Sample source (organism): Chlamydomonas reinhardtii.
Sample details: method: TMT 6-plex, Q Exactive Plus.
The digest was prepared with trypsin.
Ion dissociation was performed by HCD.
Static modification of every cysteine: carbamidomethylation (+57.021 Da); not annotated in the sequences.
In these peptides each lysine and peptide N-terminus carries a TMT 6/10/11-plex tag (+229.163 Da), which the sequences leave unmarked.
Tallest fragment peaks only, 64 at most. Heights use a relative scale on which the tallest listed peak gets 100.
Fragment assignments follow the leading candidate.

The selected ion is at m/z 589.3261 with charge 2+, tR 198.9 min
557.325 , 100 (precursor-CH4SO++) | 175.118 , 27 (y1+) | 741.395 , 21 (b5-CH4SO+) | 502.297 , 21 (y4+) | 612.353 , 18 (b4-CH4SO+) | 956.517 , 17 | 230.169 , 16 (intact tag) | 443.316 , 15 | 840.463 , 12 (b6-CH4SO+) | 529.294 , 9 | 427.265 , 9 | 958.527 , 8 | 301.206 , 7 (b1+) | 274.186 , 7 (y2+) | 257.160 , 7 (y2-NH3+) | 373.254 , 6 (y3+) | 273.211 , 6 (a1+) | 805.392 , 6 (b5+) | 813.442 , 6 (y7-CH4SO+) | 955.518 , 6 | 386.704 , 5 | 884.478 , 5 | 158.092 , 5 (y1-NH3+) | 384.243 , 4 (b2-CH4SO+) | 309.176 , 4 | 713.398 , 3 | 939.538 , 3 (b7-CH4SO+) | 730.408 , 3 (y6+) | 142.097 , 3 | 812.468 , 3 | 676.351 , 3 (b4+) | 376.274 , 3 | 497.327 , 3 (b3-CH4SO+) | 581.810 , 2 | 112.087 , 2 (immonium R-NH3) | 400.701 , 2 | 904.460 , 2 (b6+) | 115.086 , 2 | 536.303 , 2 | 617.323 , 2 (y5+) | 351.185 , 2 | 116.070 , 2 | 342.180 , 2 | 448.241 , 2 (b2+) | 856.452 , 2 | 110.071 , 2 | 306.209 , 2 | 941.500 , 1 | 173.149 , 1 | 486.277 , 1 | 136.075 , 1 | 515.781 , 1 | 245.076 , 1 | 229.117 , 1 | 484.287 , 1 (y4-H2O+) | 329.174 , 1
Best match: AM[Oxidation]IDEVVR
ID confidence: 99%
PTMs: oxidation on M2 | Monoisotopic mass: 1176.6375 Da | Precursor mass error: +0.1 ppm | Backbone bonds with an ion: 7 of 7 | Source protein: Meiosis-specific nuclear structural protein 1 (CHLRE_17g737100v5, A0A2K3CRG7) | Position in protein: 225-232 | Species: Chlamydomonas reinhardtii | Residues whose order the peaks leave open: none